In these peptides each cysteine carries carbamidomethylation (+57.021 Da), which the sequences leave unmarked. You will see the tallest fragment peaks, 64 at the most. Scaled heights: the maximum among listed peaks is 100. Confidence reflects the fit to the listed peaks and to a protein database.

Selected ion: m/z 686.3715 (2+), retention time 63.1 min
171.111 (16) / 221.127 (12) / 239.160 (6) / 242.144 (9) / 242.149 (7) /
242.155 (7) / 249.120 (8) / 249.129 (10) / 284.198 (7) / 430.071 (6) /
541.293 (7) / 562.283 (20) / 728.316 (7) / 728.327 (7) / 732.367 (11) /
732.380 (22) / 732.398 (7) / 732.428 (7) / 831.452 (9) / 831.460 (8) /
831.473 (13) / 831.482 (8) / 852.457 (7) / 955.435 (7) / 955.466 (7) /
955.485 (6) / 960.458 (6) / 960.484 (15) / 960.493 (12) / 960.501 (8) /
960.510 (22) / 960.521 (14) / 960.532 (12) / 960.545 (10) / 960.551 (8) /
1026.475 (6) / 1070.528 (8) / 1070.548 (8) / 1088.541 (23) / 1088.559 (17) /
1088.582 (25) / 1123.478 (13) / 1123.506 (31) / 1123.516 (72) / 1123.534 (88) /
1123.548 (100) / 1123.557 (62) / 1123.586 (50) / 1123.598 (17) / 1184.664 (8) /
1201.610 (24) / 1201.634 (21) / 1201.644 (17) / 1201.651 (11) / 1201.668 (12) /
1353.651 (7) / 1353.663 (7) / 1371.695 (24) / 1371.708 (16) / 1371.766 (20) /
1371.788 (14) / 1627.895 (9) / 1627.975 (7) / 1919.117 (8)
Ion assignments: 171.111 [b2]; 284.198 [b3]; 541.293 [b5]; 831.460 [y7]; 852.457 [b8-H2O]; 960.501 [y8]; 1070.548 [y9-H2O]; 1088.559 [y9]; 1201.644 [y10]
Best candidate: AVLQEISELVDR
Estimated confidence: 0.90
Molecular formula: C59H102N16O21; Mass error: -8.8 ppm; Explained intensity: 9%; Cleavages seen: 4 of 11; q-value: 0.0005; Measured neutral mass: 1370.728 Da

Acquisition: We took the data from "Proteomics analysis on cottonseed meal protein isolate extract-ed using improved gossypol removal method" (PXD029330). The origin of the sample is Gossypium hirsutum. Recorded for this sample: material: cottonseed meal protein isolate; treatment: gossypol removal (phosphoric acid in ethanol). Digestion: trypsin. The instrument in this experiment was TripleTOF 6600.